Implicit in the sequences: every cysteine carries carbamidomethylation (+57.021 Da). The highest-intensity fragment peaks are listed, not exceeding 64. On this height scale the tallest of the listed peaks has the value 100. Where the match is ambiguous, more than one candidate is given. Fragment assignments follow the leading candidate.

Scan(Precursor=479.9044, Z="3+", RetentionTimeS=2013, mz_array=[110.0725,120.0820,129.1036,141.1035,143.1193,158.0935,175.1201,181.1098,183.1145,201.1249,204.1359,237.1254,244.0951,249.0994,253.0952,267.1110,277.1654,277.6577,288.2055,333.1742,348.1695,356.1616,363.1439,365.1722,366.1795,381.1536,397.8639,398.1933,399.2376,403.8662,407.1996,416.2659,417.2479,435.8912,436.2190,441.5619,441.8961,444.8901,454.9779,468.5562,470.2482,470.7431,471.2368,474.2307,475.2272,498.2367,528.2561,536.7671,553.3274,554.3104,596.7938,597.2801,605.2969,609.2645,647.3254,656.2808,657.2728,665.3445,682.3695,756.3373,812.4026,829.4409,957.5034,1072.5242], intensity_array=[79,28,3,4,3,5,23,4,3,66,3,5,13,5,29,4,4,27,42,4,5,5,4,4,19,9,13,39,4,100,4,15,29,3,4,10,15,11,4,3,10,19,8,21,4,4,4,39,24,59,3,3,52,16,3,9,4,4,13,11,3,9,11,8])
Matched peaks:
  110.07 immonium H
  120.08 immonium F
  158.09 y1-NH3
  175.12 y1
  201.12 a2
  244.10 int DQ
  253.10 int HD
  267.11 int HQ(+0.98)
  277.66 y4++
  288.21 y2
  333.17 y5-NH3++
  348.17 b3-H2O
  366.18 b3
  381.15 int HDQ
  399.24 y3-H2O
  403.87 y9+++
  417.25 y3
  441.56 y10+++
  441.90 y10+++ M+1
  470.74 y7-NH3++
  474.23 prec-NH3+++
  528.26 y8-NH3++
  536.77 y8++
  554.31 y4
  605.30 y9++
  609.26 b5
  665.34 y5-NH3
  682.37 y5
  756.34 b6
  812.40 y6-NH3
  829.44 y6
  957.50 y7
  1072.52 y8
Match: DLHDQFQHQ(+0.98)LR
Conf.: fairly high, 95%
Backbone bonds with an ion: 10 of 10
Protein match: Vacuolar protein sorting-associated protein 11 homolog (VPS11, Q9H270)
Protein positions: 879-889
Neutral mass: 1436.691 Da

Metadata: Source species: Homo sapiens. Digestion was done with trypsin. Peptide fragmentation: HCD.